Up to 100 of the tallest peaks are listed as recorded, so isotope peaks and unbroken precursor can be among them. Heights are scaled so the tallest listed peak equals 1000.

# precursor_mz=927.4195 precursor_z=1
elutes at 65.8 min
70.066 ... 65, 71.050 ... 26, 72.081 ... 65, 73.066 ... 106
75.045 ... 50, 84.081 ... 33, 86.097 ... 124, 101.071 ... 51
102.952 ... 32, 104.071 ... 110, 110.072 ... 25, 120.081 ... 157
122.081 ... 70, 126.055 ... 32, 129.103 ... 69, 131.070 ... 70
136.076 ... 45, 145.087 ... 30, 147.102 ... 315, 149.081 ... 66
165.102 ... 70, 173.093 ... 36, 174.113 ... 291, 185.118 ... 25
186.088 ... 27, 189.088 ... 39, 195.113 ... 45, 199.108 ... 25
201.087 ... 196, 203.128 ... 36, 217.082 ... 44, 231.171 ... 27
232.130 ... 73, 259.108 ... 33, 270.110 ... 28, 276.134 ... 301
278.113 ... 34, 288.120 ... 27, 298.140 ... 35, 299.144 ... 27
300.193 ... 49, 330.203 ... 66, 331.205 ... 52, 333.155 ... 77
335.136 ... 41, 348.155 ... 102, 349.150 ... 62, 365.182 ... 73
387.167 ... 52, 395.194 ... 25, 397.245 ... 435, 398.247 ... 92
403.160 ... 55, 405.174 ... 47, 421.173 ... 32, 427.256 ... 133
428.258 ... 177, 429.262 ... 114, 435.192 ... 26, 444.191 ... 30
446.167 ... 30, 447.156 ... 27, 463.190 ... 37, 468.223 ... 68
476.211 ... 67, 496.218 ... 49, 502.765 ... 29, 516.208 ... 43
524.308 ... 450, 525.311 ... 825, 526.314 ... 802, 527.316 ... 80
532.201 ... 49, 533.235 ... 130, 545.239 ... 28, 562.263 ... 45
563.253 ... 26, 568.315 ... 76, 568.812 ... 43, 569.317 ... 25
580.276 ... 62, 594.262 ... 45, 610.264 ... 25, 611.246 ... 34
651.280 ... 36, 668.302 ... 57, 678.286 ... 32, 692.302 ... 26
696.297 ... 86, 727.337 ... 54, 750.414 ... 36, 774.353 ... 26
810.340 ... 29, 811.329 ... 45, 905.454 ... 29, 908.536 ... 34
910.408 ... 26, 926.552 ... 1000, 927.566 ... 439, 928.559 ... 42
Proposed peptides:
- AEFQGYNV: high
PTMs: none
Elemental formula: C42H58N10O14
Theoretical neutral mass: 926.4134 Da
Mass error: -1.3 ppm
Intensity explained: 14%
Bonds covered: 6 of 7
Protein: Germinal-center associated nuclear protein (MCM3AP, O60318)
Residues: 804-811
Measured neutral mass: 926.412 Da
Stretches of unproven order: A1-E2
Annotation: imm V (72.081), imm Q (101.071), imm F (120.081), imm Y (136.076), a2 (173.093), b2 (201.087), y2 (232.130), b3 (348.155), y3 (395.194), y4-NH3 (435.192), b4 (476.211), b5-NH3 (516.208), b5 (533.235), y5-NH3 (563.253), y5 (580.276), a6 (668.302), b6-H2O (678.286), b6 (696.297), y6 (727.337), b7 (810.340), precursor-NH3 (910.408)

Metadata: The biological material was derived from Homo sapiens. Recorded for this sample: strain: HMy2.C1R transfected with HLA-B*40:02; material: B lymphoblastoid cells; extract: HLA class I-bound peptides (W6/32 immunoaffinity, acid elution). Data were acquired on peptides that had not been treated with a protease. The instrument in this experiment was Q Exactive; ions were fragmented by HCD.